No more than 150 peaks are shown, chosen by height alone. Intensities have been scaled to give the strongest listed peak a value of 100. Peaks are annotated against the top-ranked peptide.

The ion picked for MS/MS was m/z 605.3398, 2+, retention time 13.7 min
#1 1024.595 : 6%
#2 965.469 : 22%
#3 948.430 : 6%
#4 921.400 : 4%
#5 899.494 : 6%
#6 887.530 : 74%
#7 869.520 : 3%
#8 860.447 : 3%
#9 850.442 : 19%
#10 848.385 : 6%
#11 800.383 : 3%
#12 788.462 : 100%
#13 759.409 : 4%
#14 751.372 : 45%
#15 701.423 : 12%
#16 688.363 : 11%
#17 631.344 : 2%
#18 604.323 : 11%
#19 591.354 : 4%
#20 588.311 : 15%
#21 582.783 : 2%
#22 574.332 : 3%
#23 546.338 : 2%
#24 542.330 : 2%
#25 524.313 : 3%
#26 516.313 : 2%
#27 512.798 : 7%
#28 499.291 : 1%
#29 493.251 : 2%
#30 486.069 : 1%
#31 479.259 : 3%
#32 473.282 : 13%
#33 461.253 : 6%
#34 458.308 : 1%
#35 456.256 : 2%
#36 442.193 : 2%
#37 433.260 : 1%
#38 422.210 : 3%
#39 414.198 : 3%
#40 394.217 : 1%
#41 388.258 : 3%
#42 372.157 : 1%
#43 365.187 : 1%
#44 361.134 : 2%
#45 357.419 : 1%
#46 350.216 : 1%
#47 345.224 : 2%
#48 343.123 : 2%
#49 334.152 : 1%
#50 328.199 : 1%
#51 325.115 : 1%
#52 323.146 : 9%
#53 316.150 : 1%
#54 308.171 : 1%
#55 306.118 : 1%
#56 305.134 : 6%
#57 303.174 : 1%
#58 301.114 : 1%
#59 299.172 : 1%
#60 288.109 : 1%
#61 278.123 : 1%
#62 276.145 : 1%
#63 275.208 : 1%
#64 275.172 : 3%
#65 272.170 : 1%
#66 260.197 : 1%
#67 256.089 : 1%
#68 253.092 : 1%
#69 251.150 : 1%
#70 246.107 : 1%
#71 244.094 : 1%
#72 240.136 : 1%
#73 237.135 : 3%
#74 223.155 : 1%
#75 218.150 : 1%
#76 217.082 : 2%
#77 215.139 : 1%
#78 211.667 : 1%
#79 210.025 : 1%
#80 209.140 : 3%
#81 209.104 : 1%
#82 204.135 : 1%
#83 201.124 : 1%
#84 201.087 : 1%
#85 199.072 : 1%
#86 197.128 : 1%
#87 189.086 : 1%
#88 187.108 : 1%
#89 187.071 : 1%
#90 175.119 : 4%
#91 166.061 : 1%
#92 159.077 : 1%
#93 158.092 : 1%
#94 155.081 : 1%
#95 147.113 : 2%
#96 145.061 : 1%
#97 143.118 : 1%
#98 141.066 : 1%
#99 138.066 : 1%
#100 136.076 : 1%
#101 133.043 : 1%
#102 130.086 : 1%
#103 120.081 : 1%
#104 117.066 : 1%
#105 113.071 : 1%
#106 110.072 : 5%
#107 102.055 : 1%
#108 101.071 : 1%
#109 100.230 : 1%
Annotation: 175.119 y(1), 345.224 y(3), 458.308 y(4), 701.423 y(7), 788.462 y(8), 887.530 y(9), 1024.595 y(10), 512.798 y(10)^2, 323.146 b(3), 422.210 b(4), 328.199 y(3)-NH3, 869.520 y(9)-H2O, 305.134 b(3)-H2O, 306.118 b(3)-NH3, 158.092 a(2), 394.217 a(4), 117.066 internal-SG-CO, 145.061 internal-SG, 187.108 internal-VS, 209.104 internal-AH, 209.140 internal-HV-CO, 237.135 internal-HV, 308.171 internal-AHV, 110.072 imm(H)
Peptide candidates: {"NAHVSGSVIGIR": "confident"}
Precursor error: +2.0 ppm
Share of listed intensity explained: 49%
Bond coverage: 7 of 11
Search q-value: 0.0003
From protein: glucose-1-phosphate adenylyltransferase (PPAR00522_LOCUS19355, A0A7S0VIW4)
Neutral mass: 1208.665 Da
Order not fixed by the main ion series: N1-A2, G6-V8, G10-I11

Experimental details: The material is from Polytomella sp. SAG 198.80. The study asks which metabolic pathways let the non-photosynthetic green alga Polytomella sp. assimilate butyrate, a volatile fatty acid found in dark fermentation effluents. Cells were grown on acetate or butyrate at 1 gC/L, sampled in exponential phase and compared by label-free quantitative proteomics, with three biological replicates per carbon source. Conditions of this sample: strain: SAG 198.80; material: cells; medium: HBP medium with butyrate (1 gC/L); time: exponential growth phase. Enzyme: trypsin. Note that the instrument was Q Exactive HF.